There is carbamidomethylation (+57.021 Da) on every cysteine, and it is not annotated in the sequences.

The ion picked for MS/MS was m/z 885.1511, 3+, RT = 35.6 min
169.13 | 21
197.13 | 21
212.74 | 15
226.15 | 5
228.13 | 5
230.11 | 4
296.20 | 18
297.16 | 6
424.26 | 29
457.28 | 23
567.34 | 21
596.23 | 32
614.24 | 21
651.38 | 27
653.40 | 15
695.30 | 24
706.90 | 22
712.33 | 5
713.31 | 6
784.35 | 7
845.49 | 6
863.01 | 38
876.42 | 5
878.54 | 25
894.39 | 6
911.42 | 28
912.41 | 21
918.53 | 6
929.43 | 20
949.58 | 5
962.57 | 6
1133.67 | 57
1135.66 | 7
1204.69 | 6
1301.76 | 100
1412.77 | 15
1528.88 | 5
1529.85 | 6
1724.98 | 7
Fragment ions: 457.28 [y5] | 653.40 [y7] | 878.54 [y9] | 949.58 [y10] | 1133.67 [y12] | 567.34 [y12++] | 1204.69 [y13] | 1301.76 [y14] | 651.38 [y14++] | 1528.88 [y16] | 1724.98 [y18] | 863.01 [y18++] | 962.57 [y20++] | 230.11 [b2] | 929.43 [b9] | 1412.77 [y15-NH3] | 706.90 [y15-NH3++] | 918.53 [y19-NH3++] | 614.24 [b6-NH3] | 712.33 [b7-H2O] | 713.31 [b7-NH3] | 784.35 [b8-NH3] | 911.42 [b9-H2O] | 912.41 [b9-NH3] | 169.13 [internal-PV-CO] | 197.13 [internal-PV] | 226.15 [internal-PK] | 228.13 [internal-VQ] | 296.20 [internal-PVV] | 297.16 [internal-AQP] | 424.26 [internal-QPVV]
Best candidate: QTGENTVAQPVVQPAPSAPKPVPAAAK
Match probability: 0.90
Mods: none
Cleavages seen: 11 of 26
Protein match: DNA topoisomerase 4 subunit B (parE, Q577Z0)
Taxon: Brucella abortus
Observed mass: 2652.431 Da
Order taken from the database: Q1-T2, G3-V7, A8-Q9, P10-V11, V12-Q13, P16-S17, P19-K20, P21-V22, P23-K27

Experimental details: The sample originates from Brucella abortus. The sample: strain: 104-M; material: cells. enzyme=trypsin. Run on Q Exactive.